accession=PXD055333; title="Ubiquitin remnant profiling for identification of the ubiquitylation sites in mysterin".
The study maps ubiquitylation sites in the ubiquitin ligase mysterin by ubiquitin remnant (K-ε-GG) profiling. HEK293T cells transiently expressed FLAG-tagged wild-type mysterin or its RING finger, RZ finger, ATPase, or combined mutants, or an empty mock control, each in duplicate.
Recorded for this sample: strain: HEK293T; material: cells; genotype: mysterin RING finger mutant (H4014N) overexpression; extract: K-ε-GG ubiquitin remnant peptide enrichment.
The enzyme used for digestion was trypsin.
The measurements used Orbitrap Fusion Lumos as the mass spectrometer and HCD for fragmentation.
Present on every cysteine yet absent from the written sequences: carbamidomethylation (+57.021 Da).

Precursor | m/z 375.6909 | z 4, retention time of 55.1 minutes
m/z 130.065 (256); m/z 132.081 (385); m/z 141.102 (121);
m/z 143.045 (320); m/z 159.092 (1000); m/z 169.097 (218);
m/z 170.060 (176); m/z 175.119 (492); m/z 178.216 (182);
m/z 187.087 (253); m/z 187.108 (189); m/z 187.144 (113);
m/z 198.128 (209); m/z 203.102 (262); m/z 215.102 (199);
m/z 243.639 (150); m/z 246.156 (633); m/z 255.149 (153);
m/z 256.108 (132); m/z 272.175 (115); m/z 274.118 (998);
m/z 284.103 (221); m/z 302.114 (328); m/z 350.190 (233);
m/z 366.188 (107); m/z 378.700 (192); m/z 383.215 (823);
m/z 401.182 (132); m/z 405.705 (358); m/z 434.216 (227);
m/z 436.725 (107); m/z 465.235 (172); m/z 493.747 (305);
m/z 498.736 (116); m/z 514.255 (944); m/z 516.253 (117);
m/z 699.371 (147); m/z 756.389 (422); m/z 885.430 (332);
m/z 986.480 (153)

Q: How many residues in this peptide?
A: Its length is 11 residues.

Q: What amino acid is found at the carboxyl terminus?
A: The residue is arginine (R).

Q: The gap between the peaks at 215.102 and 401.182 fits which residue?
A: The difference is 186.080, which corresponds to tryptophan (W), residue mass 186.079.

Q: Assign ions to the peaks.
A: 159.092: immonium W | 175.119: y1 | 187.108: a2 | 215.102: b2 | 246.156: y2 | 274.118: int(DW-28) | 302.114: int(DW) | 366.188: y3-17 | 378.700: y5(2+) | 383.215: y3 | 401.182: b3 | 434.216: y6-18(2+) | 493.747: b7(2+) | 514.255: y4 | 756.389: y5 | 885.430: y6

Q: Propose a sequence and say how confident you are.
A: VDWLTEK[GG]MHAR
Assignment confidence: 99%